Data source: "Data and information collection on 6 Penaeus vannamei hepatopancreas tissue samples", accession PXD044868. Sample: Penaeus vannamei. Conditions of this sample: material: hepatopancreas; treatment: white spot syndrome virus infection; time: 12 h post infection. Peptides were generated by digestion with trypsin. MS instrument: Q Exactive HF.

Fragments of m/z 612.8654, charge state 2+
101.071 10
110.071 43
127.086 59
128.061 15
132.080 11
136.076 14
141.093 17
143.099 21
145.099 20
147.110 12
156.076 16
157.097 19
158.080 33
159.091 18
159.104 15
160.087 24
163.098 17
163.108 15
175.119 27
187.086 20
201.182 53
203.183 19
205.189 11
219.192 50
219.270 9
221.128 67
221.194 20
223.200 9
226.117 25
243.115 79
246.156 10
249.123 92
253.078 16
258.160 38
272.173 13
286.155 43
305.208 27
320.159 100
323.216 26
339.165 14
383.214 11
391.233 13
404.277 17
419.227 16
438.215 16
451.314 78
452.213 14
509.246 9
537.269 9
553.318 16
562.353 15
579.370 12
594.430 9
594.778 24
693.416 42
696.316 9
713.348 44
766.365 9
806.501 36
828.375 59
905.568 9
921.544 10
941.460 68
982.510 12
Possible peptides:
* TFAVINQK(itraq8) - 0.99
Chemical formula: C49[13C]7H93N14[15N]O15
Calculated monoisotopic mass: 1223.7181 Da
Precursor mass error: -1.5 ppm
Explained intensity: 28%
Bonds covered: 6 of 7
Protein's organism: Penaeus vannamei
Peak labels:
mz,ion
320.16,b3
249.12,b2
451.31,y1
221.13,a2
693.42,y3
806.50,y4
419.23,b4
391.23,a4
579.37,y2
101.07,immonium Q
905.57,y5